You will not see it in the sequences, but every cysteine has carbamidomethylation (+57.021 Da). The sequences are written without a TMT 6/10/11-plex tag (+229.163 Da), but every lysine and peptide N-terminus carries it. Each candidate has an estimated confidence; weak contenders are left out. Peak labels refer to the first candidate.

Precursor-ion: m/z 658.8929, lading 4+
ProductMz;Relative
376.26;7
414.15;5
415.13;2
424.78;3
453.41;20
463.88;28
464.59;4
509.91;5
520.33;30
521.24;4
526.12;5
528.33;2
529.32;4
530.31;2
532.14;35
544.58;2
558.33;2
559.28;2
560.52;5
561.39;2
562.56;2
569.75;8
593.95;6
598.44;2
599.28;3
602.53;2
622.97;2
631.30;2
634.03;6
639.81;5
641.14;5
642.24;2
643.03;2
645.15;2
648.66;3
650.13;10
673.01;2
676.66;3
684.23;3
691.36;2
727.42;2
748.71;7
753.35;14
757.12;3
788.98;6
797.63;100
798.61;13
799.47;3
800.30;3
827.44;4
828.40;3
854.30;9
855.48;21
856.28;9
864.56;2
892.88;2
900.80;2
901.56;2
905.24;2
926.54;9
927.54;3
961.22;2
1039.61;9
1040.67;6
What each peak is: 797.63 = y10(2+) | 532.14 = y10(3+) | 520.33 = b8(2+) | 463.88 = b7(2+) | 855.48 = b14-H2O(2+) | 453.41 = y4(2+) or b3-H2O | 926.54 = b7 | 854.30 = y11(2+) | 1039.61 = b8 | 569.75 = y11(3+) | 376.26 = y1 | 1040.67 = b8 13C | 827.44 = b6 | 599.28 = b4 | 927.54 = b7 13C | 961.22 = y13(2+)
Ranked matches:
- VAAQLDVLPETFTLGDKK [99%]
Theoretical neutral mass: 2631.5456 Da
Error: -1.2 ppm
Intensity explained: 61%
Cleavages seen: 6 of 17
Protein's organism: Homo sapiens
Precursor neutral mass: 2631.542 Da
Specificity: one end was not made by the enzyme

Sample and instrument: Sample from Homo sapiens. Sample conditions: fraction: 18. Protease: trypsin. The instrument in this experiment was Orbitrap Fusion Lumos; ions were fragmented by CID. MS2 resolution: low (0.5 m/z tolerance).